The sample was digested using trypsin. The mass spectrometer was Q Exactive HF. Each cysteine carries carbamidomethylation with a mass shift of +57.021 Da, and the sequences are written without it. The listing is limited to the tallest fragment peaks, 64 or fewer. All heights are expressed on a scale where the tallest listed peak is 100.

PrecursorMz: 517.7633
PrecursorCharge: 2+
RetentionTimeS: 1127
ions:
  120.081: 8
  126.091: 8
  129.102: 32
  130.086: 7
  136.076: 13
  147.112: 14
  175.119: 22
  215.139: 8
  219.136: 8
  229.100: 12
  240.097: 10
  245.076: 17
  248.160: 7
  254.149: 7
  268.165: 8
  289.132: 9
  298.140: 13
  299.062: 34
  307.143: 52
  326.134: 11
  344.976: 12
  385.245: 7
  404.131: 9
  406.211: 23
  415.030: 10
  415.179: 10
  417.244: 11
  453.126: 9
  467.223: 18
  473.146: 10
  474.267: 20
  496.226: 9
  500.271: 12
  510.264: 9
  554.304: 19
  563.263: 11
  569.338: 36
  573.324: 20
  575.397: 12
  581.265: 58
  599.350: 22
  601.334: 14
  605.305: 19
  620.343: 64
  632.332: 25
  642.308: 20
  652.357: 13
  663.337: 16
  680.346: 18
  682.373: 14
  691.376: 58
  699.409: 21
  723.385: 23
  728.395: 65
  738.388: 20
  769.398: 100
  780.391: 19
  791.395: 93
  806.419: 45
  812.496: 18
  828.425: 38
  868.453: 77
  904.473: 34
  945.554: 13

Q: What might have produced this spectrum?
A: EDVATLVCK
Estimated confidence: very high, 99%

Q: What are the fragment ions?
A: 129.102 y(1)-H2O; 130.086 y(1)-NH3; 147.112 y(1); 245.076 b(2); 289.132 y(2)-H2O; 307.143 y(2); 326.134 b(3)-H2O; 385.245 VATL internal; 406.211 y(3); 415.179 b(4); 620.343 y(5); 691.376 y(6)

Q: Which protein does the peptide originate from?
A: NAD(P)-binding domain-containing protein (CHLRE_06g300700v5, A0A2K3DR14), residues 232 to 240.

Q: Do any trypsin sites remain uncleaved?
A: No.

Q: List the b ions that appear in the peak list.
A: b2 and b4.